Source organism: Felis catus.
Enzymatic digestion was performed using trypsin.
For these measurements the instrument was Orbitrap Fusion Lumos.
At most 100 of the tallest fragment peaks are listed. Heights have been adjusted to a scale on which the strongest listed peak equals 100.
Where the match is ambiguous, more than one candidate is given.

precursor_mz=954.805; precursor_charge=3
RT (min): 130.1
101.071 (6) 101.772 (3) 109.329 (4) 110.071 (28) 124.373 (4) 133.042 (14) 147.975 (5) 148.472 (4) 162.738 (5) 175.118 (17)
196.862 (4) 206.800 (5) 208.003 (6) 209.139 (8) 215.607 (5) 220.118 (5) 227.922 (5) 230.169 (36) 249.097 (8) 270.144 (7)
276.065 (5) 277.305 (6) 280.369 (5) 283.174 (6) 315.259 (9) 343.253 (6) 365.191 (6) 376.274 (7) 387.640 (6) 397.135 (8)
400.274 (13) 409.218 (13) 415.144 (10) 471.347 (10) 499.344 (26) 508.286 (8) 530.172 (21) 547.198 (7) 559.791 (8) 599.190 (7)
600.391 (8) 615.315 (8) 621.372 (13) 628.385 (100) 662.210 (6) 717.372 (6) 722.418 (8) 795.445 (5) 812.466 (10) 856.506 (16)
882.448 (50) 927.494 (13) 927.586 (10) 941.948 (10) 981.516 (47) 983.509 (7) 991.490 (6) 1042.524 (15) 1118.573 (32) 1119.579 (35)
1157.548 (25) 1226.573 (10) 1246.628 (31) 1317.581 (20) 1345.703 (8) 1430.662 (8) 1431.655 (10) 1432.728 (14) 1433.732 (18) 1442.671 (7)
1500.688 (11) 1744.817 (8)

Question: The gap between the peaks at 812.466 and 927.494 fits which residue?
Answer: The gap amounts to 115.028; the matching residue is aspartate (D) at residue mass 115.027.

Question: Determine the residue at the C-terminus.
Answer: R (arginine).

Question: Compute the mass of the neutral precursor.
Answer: In daltons, 2861.393, from (m/z − 1.00728) × 3.

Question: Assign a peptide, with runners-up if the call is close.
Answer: (tmt)-LGVEPSDDDC(cam)ISVQHVC(cam)TIVSFR
How sure: 99%

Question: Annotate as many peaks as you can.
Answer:
  101.071 imm. Q
  110.071 imm. H
  133.042 imm. C(cam)
  175.118 y1
  230.169 cleaved tag
  276.065 int. DC(cam)
  315.259 a1
  343.253 b1
  365.191 int. VQH
  400.274 b2
  409.218 y3
  415.144 int. PSDD
  471.347 a3
  499.344 b3
  508.286 y4
  530.172 int. PSDDD
  559.791 y9^2
  600.391 a4
  621.372 y5
  628.385 b4
  722.418 y6
  812.466 b6
  882.448 y7
  927.494 b7
  981.516 y8
  1042.524 b8
  1118.573 y9
  1119.579 y9+i
  1157.548 b9
  1246.628 y10
  1317.581 b10
  1345.703 y11
  1430.662 b11
  1431.655 b11+i
  1432.728 y12
  1433.732 y12+i
  1744.817 b14

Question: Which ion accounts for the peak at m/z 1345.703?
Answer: The peak at m/z 1345.703 comes from y11, that is, the last 11 residues (VQHVCTIVSFR), charge 1+.

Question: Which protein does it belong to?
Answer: hexokinase (HK1, A0ABI7Y7U3), residues 498 to 520.

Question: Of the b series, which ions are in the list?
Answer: b1, b2, b3, b4, b6, b7, b8, b9, b10, b11 and b14.

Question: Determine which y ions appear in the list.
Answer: y1, y3, y4, y5, y6, y7, y8, y9, y10, y11 and y12.